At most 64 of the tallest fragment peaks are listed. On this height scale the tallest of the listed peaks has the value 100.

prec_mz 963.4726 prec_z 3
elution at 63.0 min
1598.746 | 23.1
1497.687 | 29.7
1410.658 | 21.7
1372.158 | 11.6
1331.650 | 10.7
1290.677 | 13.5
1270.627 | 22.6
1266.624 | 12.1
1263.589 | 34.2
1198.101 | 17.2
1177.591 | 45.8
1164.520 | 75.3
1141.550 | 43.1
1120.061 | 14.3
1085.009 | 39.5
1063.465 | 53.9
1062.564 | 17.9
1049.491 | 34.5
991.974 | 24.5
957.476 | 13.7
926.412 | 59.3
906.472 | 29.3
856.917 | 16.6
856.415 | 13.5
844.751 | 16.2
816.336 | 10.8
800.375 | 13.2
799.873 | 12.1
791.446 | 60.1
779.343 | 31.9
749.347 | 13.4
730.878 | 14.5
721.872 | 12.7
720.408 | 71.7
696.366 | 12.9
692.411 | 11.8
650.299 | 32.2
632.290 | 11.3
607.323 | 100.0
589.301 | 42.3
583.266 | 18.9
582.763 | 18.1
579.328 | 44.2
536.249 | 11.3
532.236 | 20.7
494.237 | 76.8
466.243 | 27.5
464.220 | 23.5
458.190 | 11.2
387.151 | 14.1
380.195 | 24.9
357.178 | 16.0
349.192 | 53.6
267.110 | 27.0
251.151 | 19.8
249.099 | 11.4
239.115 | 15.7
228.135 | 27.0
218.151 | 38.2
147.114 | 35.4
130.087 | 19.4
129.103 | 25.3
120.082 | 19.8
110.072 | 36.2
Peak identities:
* 110.072 = imm H
* 120.082 = imm F
* 129.103 = y1-H2O
* 130.087 = y1-NH3
* 147.114 = y1
* 218.151 = y2
* 228.135 = b2
* 239.115 = int. TH
* 249.099 = int. EH-H2O
* 251.151 = int. HL
* 267.110 = int. EH
* 349.192 = y3
* 357.178 = b3
* 380.195 = int. EHL
* 387.151 = int. N[+0.9840]GVD
* 464.220 = y4
* 466.243 = a4
* 494.237 = b4
* 532.236 = y8^2+
* 579.328 = a5
* 582.763 = y9^2+
* 583.266 = y9^2+ 13C
* 589.301 = b11^2+
* 607.323 = b5
* 650.299 = y5
* 692.411 = a6
* 696.366 = b13^2+
* 720.408 = b6
* 730.878 = b14-H2O^2+
* 749.347 = y12^2+
* 779.343 = y6
* 791.446 = b7
* 799.873 = y13^2+
* 800.375 = y13^2+ 13C
* 844.751 = y22^3+
* 856.415 = y14^2+
* 856.917 = y14^2+ 13C
* 906.472 = b8
* 926.412 = y7
* 957.476 = prec-H2O^3+
* 991.974 = y17^2+
* 1049.491 = y18^2+
* 1062.564 = b10
* 1063.465 = y8
* 1085.009 = y19^2+
* 1120.061 = b20^2+
* 1141.550 = y20^2+
* 1164.520 = y9
* 1177.591 = b11
* 1198.101 = y21^2+
* 1263.589 = y10
* 1266.624 = y22^2+
* 1290.677 = b12
* 1410.658 = y11
* 1497.687 = y12
* 1598.746 = y13
Shortlist:
1. VQEHLLAN[+0.9840]GVDLTSFVTHFEWDMAK 99%
Modified residues: deamidation on N8
Chemical formula: C131H194N32O40S
Error: +3.8 ppm
Intensity explained: 94%
Measured neutral mass: 2887.396 Da

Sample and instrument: The sample is from Homo sapiens. Digestion was done with trypsin. For these spectra the fragmentation method was HCD.